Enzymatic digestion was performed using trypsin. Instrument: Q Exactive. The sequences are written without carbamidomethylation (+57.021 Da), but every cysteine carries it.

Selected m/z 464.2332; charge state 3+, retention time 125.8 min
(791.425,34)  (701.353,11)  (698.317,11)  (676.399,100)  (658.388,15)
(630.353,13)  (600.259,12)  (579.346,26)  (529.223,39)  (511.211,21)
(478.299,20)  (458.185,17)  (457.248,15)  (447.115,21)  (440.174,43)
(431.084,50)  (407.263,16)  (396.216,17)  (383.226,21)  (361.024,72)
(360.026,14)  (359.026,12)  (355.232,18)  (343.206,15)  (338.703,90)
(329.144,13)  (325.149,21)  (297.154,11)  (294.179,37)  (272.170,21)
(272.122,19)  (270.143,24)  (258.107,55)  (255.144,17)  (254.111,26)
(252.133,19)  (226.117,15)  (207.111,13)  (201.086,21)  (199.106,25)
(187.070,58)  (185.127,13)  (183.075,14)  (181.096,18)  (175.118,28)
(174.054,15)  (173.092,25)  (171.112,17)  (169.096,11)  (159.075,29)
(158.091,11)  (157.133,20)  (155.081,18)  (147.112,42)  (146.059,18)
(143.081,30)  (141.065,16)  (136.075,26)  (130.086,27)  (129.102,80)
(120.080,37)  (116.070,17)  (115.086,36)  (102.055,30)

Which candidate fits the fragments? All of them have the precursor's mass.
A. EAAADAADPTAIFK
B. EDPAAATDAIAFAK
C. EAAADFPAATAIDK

A
Matched b and y ions per candidate: 14 for A, 1 for B and 4 for C.

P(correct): 0.99
Fragment ions: 102.055 a1; 115.086 internal AA-CO; 120.080 imm. F; 129.102 y1-H2O; 130.086 y1-NH3; 143.081 internal AA; 147.112 y1; 157.133 internal AI-CO; 159.075 internal AD-CO; 171.112 internal PT-CO; 173.092 a2; 181.096 internal PT-H2O; 183.075 b2-H2O; 185.127 internal AI; 187.070 internal AD; 199.106 internal PT; 201.086 b2; 252.133 internal PTA-H2O; 254.111 b3-H2O; 258.107 internal AAD; 270.143 internal PTA; 272.122 b3; 294.179 y2; 325.149 b4-H2O; 329.144 internal AAAD; 338.703 y6^2+; 383.226 internal PTAI; 396.216 y7^2+; 407.263 y3; 440.174 b5-H2O; 458.185 b5; 478.299 y4; 511.211 b6-H2O; 529.223 b6; 579.346 y5; 600.259 b7; 658.388 y6-H2O; 676.399 y6; 791.425 y7